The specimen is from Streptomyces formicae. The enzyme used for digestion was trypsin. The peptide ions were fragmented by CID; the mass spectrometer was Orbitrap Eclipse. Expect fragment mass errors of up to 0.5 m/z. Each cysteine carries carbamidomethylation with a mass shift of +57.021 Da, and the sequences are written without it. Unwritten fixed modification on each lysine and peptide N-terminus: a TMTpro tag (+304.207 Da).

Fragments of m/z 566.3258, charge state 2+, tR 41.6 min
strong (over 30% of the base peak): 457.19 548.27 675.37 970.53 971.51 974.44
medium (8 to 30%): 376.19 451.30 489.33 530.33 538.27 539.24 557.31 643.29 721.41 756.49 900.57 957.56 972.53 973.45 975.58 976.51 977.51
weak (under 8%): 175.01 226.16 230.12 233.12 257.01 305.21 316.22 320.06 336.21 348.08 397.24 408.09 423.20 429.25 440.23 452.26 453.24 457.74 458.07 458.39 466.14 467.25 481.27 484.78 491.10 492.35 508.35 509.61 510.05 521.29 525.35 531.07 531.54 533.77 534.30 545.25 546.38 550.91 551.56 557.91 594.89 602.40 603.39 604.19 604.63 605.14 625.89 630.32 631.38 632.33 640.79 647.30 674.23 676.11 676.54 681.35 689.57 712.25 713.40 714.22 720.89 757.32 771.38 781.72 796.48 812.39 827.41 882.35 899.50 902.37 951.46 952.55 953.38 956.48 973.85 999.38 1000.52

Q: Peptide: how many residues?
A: It contains 8 residues.

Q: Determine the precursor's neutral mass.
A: 1130.637 Da. Working: subtract the proton mass 1.00728 from the m/z, then multiply by 2.

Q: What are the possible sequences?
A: ALGEPQGR
Confidence: 98%

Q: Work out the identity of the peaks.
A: 457.19 y4, 643.29 y6, 756.49 y7, 376.19 b1, 489.33 b2, 546.38 b3, 675.37 b4, 900.57 b6, 957.56 b7, 440.23 y4-NH3, 557.31 prec-H2O^2+, 757.32 y7 M+1

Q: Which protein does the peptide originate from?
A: ferredoxin--NADP(+) reductase (KY5_0475c, A0A291Q1U0), residues 430 to 437.

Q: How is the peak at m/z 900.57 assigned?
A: That's b6 at m/z 900.57, in other words the first 6 residues (ALGEPQ), charge 1+.

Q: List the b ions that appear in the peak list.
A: b1, b2, b3, b4, b6 and b7.